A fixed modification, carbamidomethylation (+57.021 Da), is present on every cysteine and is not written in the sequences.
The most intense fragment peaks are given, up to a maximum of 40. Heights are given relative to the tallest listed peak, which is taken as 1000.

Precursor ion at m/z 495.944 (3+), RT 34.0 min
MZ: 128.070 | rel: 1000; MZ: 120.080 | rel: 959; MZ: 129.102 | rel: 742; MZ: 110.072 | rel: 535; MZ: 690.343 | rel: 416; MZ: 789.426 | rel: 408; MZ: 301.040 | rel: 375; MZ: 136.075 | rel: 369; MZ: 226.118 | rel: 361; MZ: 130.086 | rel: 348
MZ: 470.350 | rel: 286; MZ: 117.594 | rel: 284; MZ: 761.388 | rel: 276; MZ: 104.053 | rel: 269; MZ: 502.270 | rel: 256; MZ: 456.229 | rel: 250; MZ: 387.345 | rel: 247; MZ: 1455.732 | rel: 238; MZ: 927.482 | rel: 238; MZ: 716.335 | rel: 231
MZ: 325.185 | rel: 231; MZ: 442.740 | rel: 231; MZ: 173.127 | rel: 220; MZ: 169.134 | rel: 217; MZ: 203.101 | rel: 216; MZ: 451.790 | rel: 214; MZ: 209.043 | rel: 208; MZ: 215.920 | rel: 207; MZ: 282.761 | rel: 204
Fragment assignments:
mz,ion
502.270,y4
690.343,y6 +ST
789.426,y7 +V
104.053,immonium M
Rank 1: KLPQVMVSTAQQR (90%)
Modified residues: none; Elemental formula: C63H112N20O19S; Calculated monoisotopic mass: 1484.8133 Da; Backbone bonds with an ion: 3 of 12; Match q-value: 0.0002; Source protein: Sigma-54 factor interaction domain-containing protein (NITMOv2_4242, A0A0K2GI49); Location: 5-17; Organism: Nitrospira moscoviensis

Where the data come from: Sample organism: Nitrospira moscoviensis. Protease used: trypsin. The spectra were recorded on Q Exactive.